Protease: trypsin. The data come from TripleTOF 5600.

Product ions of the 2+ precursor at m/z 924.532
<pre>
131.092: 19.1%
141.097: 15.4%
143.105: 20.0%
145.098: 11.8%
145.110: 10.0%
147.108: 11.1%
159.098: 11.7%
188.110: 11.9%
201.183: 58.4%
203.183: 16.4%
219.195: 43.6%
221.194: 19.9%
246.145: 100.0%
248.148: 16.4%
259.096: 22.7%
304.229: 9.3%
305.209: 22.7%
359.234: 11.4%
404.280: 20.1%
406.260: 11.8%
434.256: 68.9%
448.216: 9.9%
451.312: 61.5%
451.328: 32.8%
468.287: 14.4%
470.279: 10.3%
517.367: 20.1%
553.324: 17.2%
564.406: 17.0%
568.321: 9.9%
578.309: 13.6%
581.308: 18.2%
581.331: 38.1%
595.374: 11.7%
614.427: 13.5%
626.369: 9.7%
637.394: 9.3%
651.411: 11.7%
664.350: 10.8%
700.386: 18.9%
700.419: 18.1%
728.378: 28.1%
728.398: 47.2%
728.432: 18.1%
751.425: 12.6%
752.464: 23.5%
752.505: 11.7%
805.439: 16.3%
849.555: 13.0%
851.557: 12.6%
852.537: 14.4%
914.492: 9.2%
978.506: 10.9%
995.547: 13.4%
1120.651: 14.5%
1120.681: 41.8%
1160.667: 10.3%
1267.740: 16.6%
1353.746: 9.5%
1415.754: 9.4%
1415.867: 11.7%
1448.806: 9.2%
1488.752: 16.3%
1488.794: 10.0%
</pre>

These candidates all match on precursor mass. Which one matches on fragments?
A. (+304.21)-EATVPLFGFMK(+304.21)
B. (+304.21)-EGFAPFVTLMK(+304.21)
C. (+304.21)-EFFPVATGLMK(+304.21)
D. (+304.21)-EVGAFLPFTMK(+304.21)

Choice C ((+304.21)-EFFPVATGLMK(+304.21)). Matched fragment ions of the b and y series: 2 for A, 2 for B, 8 for C and 2 for D.

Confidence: 0.98
Peak labels:
434.256: b(1)
451.312: y(1)
728.398: b(3)
1120.681: y(8)
581.331: b(2)
752.464: y(4)
700.386: a(3)
553.324: a(2)
1267.740: y(9)
995.547: b(6)
406.260: a(1)